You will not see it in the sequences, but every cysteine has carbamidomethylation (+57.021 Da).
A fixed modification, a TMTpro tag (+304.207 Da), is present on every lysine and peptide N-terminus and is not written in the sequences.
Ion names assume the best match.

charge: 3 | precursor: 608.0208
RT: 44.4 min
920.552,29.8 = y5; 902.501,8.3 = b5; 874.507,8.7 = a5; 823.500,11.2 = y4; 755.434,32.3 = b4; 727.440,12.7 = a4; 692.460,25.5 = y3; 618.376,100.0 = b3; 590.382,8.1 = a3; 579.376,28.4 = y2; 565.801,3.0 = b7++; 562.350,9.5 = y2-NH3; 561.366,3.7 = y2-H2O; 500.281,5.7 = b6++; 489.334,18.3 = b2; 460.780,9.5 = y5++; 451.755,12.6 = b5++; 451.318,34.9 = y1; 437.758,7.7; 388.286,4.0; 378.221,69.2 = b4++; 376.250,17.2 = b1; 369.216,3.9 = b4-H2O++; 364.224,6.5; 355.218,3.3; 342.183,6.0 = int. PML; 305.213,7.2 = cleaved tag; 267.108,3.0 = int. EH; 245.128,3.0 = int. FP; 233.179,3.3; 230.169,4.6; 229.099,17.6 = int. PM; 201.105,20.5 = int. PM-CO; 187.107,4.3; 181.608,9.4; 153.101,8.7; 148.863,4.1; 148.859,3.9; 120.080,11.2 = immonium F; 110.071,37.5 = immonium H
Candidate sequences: {"ALEHFPMLQK": "99%"}
PTMs: only the fixed ones; Molecular formula: C72[13C]14H138N16[15N]4O20S; Monoisotopic mass: 1821.0468 Da; Mass error: -3.4 ppm; Share of listed intensity explained: 90%; Bond coverage: 9 of 9; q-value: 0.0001; Protein match: Glycerol-3-phosphate dehydrogenase, mitochondrial (GPD2, P43304); Organism: Homo sapiens

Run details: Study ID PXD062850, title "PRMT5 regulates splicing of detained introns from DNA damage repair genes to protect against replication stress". Sample species: Homo sapiens. The study asks why Merkel cell carcinoma cells are sensitive to PRMT5 inhibition. Cells were treated with a PRMT5 inhibitor for 4, 8 or 12 days and profiled by multiplexed TMT proteomics, alongside CRISPR screening and transcriptome analysis of detained intron splicing. Recorded for this sample: material: Merkel cell carcinoma cells. The peptides come from proteins digested with trypsin. Peptides were fragmented with HCD and the spectra were recorded on Orbitrap Eclipse.